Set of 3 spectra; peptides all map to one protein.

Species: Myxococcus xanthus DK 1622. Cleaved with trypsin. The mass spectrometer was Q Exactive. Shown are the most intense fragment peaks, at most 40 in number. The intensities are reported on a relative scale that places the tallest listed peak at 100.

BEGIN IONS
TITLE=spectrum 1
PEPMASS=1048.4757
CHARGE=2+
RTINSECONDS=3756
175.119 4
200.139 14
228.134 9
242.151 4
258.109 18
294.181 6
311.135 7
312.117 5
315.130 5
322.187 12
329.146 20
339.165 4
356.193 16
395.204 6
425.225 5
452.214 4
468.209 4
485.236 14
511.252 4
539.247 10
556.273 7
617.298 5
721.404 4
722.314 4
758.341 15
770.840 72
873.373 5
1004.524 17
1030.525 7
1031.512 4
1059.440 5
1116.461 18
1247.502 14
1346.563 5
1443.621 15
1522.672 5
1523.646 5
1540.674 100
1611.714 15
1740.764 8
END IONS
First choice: NLQEAPPVMGGEDFSEYGR
Chance of being right: 99%
Peaks accounted for: 175.119 [y(1)] | 200.139 [a(2)] | 228.134 [b(2)] | 242.151 [internal LQ] | 258.109 [internal QE] | 294.181 [internal PPV] | 311.135 [internal QEA-18] | 329.146 [internal QEA] | 339.165 [b(3)-17] | 356.193 [b(3)] | 395.204 [y(3)] | 425.225 [internal PPVM] | 468.209 [b(4)-17] | 485.236 [b(4)] | 539.247 [b(5)-17] | 556.273 [b(5)] | 722.314 [y(13)^2+] | 758.341 [y(6)] | 770.840 [y(14)^2+] | 873.373 [y(7)] | 1059.440 [y(9)] | 1116.461 [y(10)] | 1247.502 [y(11)] | 1346.563 [y(12)] | 1443.621 [y(13)] | 1522.672 [y(14)-18] | 1523.646 [y(14)-17] | 1540.674 [y(14)] | 1611.714 [y(15)] | 1740.764 [y(16)]

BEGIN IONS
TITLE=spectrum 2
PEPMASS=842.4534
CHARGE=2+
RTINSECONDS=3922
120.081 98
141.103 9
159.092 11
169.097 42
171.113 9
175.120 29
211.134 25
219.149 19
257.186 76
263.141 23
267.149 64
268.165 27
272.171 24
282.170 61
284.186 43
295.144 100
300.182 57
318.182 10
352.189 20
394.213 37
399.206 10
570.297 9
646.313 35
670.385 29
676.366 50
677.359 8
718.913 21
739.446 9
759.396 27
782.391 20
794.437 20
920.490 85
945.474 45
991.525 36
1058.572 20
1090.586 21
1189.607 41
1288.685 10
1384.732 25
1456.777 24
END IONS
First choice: AGVPAVMLWLGSTEPR
Chance of being right: 90%
Peaks accounted for: 159.092 [immonium W] | 175.120 [y(1)] | 272.171 [y(2)] | 646.313 [y(6)] | 759.396 [y(7)] | 945.474 [y(8)] | 1058.572 [y(9)] | 1189.607 [y(10)] | 1288.685 [y(11)] | 1456.777 [y(13)]

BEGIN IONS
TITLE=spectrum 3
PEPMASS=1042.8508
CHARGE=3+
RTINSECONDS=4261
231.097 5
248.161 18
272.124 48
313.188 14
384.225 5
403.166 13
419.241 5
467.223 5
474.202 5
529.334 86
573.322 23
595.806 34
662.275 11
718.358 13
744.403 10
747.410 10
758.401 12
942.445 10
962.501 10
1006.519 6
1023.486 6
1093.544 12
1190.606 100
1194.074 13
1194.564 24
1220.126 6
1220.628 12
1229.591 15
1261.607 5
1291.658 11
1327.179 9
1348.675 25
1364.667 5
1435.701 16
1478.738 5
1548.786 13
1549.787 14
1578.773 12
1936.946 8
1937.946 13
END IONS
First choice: AEAMASGAPRPPDIAITEGTPSTFNDPALTK
Chance of being right: 99%
Peaks accounted for: 231.097 [internal TE] | 248.161 [y(2)] | 272.124 [b(3)] | 403.166 [b(4)] | 474.202 [b(5)] | 529.334 [y(5)] | 595.806 [y(11)^2+] | 662.275 [internal PSTFND] | 718.358 [b(15)^2+] | 758.401 [y(7)] | 942.445 [b(10)] | 1006.519 [y(9)] | 1093.544 [y(10)] | 1190.606 [y(11)] | 1291.658 [y(12)] | 1327.179 [y(26)^2+] | 1348.675 [y(13)] | 1364.667 [b(14)] | 1435.701 [b(15)] | 1548.786 [b(16)] | 1549.787 [b(16) isotope] | 1578.773 [y(15)] | 1936.946 [b(20)] | 1937.946 [b(20) isotope]

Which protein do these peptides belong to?
M20 (Carboxypeptidase Ss1) subfamily protein (MXAN_5097, Q1D272).

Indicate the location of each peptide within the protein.
AEAMASGAPRPPDIAITEGTPSTFNDPALTK (313-343), NLQEAPPVMGGEDFSEYGR (357-375), AGVPAVMLWLGSTEPR (376-391).

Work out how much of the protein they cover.
Covered: 66 of 437 residues = 15%.